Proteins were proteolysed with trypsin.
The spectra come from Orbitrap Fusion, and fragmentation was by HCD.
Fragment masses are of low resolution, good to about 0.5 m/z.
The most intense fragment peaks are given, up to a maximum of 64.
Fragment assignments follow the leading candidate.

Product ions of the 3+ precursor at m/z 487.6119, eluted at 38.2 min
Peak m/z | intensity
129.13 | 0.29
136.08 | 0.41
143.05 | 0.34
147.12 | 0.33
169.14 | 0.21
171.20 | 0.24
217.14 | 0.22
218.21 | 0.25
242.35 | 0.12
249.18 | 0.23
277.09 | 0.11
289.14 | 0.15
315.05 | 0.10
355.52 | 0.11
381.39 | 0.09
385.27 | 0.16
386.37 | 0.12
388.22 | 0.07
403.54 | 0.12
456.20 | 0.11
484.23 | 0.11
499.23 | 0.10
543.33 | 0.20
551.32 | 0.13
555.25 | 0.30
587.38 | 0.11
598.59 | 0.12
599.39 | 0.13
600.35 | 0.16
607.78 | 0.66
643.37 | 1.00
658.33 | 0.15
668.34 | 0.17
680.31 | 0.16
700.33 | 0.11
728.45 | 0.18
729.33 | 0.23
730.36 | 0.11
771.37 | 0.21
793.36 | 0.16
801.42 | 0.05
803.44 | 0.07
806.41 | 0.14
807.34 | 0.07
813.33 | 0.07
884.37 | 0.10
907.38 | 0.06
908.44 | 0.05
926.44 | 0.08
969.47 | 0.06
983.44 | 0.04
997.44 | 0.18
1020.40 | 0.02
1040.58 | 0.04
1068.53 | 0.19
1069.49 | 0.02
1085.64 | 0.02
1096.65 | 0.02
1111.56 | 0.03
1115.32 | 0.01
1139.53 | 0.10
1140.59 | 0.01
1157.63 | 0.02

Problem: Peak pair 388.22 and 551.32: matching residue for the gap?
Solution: Delta = 163.10; match: tyrosine (Y) (residue mass 163.06).

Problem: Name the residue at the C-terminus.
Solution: Lysine (K)

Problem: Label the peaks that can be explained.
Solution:
147.12: y1
388.22: y3
551.32: y4
680.31: y5
793.36: y6
143.05: b2^2
484.23: b4
555.25: b5
668.34: b6
385.27: a3
456.20: a4 or b8^2
136.08: Imm-Y

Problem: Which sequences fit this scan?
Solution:
#1 QRQAAILEYLQK (almost certain, 98%)

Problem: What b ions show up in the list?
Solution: b2, b4, b5 and b6.

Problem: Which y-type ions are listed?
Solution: y1, y3, y4, y5 and y6.

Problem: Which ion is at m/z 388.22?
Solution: m/z 388.22: y3, the last 3 residues (LQK), charge 1+.

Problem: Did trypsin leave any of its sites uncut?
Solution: Total missed: 1 (after R2).